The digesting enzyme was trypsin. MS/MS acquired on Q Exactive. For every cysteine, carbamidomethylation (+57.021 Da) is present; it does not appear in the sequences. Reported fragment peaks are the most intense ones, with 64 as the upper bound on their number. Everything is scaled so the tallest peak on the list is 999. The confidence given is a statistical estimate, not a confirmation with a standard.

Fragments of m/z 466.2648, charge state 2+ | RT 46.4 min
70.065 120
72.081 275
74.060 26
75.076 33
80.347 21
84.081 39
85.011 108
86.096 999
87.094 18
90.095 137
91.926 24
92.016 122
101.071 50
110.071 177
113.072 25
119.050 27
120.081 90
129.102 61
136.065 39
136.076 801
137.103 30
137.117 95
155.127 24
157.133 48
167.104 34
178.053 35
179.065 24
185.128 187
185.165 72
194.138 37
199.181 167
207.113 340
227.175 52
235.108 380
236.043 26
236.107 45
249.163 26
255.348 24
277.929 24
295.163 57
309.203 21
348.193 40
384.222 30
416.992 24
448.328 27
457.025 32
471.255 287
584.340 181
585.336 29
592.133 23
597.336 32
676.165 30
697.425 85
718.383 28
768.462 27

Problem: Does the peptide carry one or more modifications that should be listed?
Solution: The answer is yes: a heavy SILAC label on R8.

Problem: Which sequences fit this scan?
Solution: YALISAQR(+10.01), secure, 99%

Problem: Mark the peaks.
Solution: 86.096 -> imm L/I, 101.071 -> imm Q, 136.076 -> imm Y, 185.128 -> y1, 199.181 -> int LI-28, 207.113 -> a2, 227.175 -> int LI, 235.108 -> b2, 348.193 -> b3, 384.222 -> y3, 471.255 -> y4, 584.340 -> y5, 697.425 -> y6, 768.462 -> y7

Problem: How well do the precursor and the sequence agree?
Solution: We calculate m/z 466.2654, so the error is -1.3 ppm.

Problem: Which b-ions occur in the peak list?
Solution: b2 and b3.

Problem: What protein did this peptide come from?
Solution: Telomerase-binding protein EST1A (SMG6, Q86US8), residues 720 to 727.

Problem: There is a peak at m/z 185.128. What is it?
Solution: You are looking at y1 at m/z 185.128, which corresponds to the last residue (R), charge 1+.